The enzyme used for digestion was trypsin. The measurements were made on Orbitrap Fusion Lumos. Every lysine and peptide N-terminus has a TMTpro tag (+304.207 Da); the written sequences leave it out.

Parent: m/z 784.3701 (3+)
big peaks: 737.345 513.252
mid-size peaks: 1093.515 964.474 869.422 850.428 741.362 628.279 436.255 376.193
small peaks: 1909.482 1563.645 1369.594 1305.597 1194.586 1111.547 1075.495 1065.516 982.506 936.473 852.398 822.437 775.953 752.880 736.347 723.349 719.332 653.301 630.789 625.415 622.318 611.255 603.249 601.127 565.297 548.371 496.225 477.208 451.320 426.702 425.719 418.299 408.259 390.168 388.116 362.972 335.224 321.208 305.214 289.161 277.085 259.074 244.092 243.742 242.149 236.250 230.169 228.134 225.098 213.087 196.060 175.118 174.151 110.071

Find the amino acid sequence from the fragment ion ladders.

In neutral form, the 3+ precursor at m/z 784.3701 has a mass of 2350.088 Da.

Reading the y ions from the C-terminus, with water plus a proton (19.018) as the start:
y1 175.118: +156.100 = R
y2 289.161: +114.043 = N
y3 376.193: +87.032 = S
y4 513.252: +137.059 = H
y5 628.279: +115.027 = tentatively D
y6 741.362: +113.083 = L/I
y7 869.422: +128.060 = Q
y8 982.506: +113.084 = L/I
y9 1111.547: +129.041 = E
Difference between MH+ and the last y ion: 1239.55 = residues not identified by this step

b ladder as read from the N-terminus, with a proton (1.007) as the base:
b1 436.255: +435.248 = M with the terminal +304.21
b2 565.297: +129.042 = E
b3 622.318: +57.021 = G
b4 737.345: +115.027 = D
b5 850.428: +113.083 = L/I
b6 964.474: +114.046 = N
b7 1093.515: +129.041 = E
b9 1369.594: +276.079 = tentatively E + M(+15.99), order unknown

Between the cleavages of b 1093.515 and y 1111.547, by the precursor mass: 147.04 = M(+15.99)

That gives MEGDLNEM[Oxidation]ELQL[115.027 Da]HSNR; these steps do not settle the rest. L stands for leucine or isoleucine, which have the same mass.

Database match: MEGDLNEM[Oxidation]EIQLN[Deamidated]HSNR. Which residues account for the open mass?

115.027 Da is N[Deamidated], whose residues add up to 115.027.
Total: 2350.085 Da calculated, 2350.088 Da from the precursor.

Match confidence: 0.99
Peak labels: {"y1": 175.118, "y2": 289.161, "y3": 376.193, "y4": 513.252, "y5": 628.279, "y6": 741.362, "y7": 869.422, "y8": 982.506, "y9": 1111.547, "b1": 436.255, "b2": 565.297, "b3": 622.318, "b4": 737.345, "b5": 850.428, "b6": 964.474, "b7": 1093.515, "b9": 1369.594, "y4-NH3": 496.225, "y5-NH3": 611.255, "y6-H2O": 723.349, "y7-NH3": 852.398, "y7-NH3 2+": 426.702, "y10-CH4SO": 1194.586, "b4-H2O": 719.332, "b7-H2O": 1075.495, "b9-CH4SO": 1305.597, "a1": 408.259, "a5": 822.437, "a6": 936.473, "a7": 1065.516, "internal HS": 225.098, "internal LN": 228.134, "internal IQ": 242.149, "internal NE": 244.092, "internal EM[Oxidation]-H2O": 259.074, "internal EM[Oxidation]": 277.085, "internal M[Oxidation]EI": 390.168, "imm(H)": 110.071, "tag ion": 305.214}